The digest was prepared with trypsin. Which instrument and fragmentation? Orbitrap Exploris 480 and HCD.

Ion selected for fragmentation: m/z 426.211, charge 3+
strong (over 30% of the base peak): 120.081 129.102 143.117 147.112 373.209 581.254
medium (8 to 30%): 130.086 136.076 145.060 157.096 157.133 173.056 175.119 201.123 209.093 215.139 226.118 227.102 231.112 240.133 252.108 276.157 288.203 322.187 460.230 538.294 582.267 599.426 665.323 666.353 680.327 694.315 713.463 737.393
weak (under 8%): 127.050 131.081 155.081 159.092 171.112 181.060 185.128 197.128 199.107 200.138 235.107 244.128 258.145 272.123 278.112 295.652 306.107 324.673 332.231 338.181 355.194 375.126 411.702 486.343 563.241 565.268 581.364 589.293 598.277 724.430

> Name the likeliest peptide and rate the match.
LEDPKEQDFR (confidence 99%)

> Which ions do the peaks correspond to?
175.12 = y1+; 322.19 = y2+; 565.27 = y4+; 694.32 = y5+; 411.70 = y6++; 460.23 = y7++; 582.27 = y9++; 215.14 = a2+; 120.08 = imm. F

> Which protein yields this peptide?
NAD(P)H-quinone oxidoreductase subunit T, chloroplastic (ndhT, Q9SMS0), residues 188 to 197; the same sequence is also encoded elsewhere (other genes: 4).